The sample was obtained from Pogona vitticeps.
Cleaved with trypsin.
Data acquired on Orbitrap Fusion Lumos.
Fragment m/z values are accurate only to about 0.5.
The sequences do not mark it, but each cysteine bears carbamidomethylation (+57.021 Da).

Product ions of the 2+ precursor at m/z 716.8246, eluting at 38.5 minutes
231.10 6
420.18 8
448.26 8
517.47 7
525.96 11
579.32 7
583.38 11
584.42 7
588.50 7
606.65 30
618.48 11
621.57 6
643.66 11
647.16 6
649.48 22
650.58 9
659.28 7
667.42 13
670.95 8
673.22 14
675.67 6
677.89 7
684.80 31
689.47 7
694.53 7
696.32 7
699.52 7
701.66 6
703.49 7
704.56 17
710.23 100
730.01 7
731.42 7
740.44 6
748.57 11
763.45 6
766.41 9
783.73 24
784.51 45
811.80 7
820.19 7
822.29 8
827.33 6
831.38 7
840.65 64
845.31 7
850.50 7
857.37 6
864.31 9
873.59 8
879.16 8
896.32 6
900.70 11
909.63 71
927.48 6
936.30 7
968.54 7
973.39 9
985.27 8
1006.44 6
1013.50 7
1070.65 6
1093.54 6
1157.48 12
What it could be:
- FKKLADM[+15.9949]YGGGDD, probability 90%
Modified residues: oxidation on M7; Molecular formula: C62H93N15O22S; Precursor error: +0.4 ppm; Bond coverage: 8 of 12; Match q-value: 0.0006; Protein match: Cadherin-2 (CDH2, A0A6J0UV58); Position in protein: 898-910; Protein's organism: Pogona vitticeps; Precursor neutral mass: 1431.635 Da; Order not fixed by the main ion series: K3-L4, G10-D13
Annotated peaks: 420.18 y5, 583.38 y6, 845.31 y8, 1157.48 y11, 579.32 y11(2+), 643.66 y12(2+), 517.47 b4, 588.50 b5, 703.49 b6, 850.50 b7, 1013.50 b8, 1070.65 b9, 231.10 y2-H2O, 827.33 y8-H2O